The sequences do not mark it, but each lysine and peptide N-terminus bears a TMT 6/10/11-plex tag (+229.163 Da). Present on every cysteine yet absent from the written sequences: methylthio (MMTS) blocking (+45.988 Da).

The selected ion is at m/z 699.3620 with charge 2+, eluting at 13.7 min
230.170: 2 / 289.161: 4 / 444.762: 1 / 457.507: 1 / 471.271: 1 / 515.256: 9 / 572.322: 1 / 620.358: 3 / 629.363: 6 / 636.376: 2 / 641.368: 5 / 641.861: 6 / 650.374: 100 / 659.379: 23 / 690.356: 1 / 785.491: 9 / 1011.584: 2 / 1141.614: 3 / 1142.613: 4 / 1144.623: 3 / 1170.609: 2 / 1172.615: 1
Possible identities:
1) EKS[Phospho]PEGGR (confidence 90%)
Mods: phosphorylation on S3 | Molecular formula: C50[13C]8H99N14[15N]2O21P | Explained intensity: 68% | Bonds covered: 2 of 7 | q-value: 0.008 | Protein: Filamin-A-interacting protein 1 (Filip1, Q9CS72) | Protein positions: 989-996 | Order not fixed by the main ion series: E1-S3, P4-E5, G6-R8
Ions assigned: {"289.161": "y3", "515.256": "y5", "471.271": "y7-H3PO4 2+", "785.491": "b3-H3PO4", "1011.584": "b5-H3PO4", "650.374": "p-H3PO4 2+", "690.356": "p-H2O 2+", "230.170": "cleaved tag"}

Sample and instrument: The origin of the sample is Mus musculus. Experimental condition: strain: C57BL/6J; material: quadriceps muscle; extract: TiO2 phosphopeptide enrichment (acetyl-lysine flow-through); sex: female; mixed groups: young, aged, aged + Corylin, pooled reference. The digest was prepared with trypsin. Spectrometer: Orbitrap Fusion Lumos.